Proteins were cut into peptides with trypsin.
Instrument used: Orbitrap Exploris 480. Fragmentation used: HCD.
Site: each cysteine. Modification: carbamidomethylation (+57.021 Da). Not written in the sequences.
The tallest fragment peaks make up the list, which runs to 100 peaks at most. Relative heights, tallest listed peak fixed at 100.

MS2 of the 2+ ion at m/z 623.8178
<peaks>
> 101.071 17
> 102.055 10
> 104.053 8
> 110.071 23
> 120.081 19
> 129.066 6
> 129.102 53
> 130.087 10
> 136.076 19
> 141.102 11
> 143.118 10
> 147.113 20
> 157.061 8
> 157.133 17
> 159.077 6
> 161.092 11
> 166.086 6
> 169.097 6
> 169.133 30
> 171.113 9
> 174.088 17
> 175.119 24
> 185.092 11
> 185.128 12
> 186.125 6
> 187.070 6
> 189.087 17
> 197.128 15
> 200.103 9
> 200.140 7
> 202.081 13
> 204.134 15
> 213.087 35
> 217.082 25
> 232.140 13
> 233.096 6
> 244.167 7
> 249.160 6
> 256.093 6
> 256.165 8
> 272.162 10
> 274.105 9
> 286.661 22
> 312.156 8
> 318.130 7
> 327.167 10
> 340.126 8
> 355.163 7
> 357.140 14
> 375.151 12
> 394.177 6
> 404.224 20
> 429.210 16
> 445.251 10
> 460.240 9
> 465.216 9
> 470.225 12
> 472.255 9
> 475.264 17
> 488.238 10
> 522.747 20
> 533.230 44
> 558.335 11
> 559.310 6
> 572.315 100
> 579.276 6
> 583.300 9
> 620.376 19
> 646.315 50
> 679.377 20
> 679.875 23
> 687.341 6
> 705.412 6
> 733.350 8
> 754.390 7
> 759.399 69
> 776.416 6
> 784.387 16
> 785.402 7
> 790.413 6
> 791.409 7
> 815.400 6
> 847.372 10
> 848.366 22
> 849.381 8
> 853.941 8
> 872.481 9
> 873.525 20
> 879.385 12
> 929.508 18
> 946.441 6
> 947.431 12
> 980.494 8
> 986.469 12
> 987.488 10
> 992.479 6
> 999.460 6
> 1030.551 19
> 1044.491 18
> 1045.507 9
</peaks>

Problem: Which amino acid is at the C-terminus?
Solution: The residue is arginine (R).

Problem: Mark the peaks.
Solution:
imm. E	102.055
y1	175.119
a2	189.087
b2	217.082
y2	232.140
int TGI	272.162
b3	318.130
b4-H2O	357.140
b4	375.151
a5	460.240
b5-H2O	470.225
b5	488.238
y5	533.230
y6	646.315
y7	759.399
y8	872.481
y9	929.508
y10	1030.551

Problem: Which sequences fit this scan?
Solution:
- SETGIIIGEDGR (secure, 99%)
Another precursor seems to contribute: AKNDPGFNTLAIHAGAQPDPATGAR/4 at m/z 623.32, with b2 200.140, y4 404.224, b4 429.210, y5 475.264, y6 572.315, y7 687.341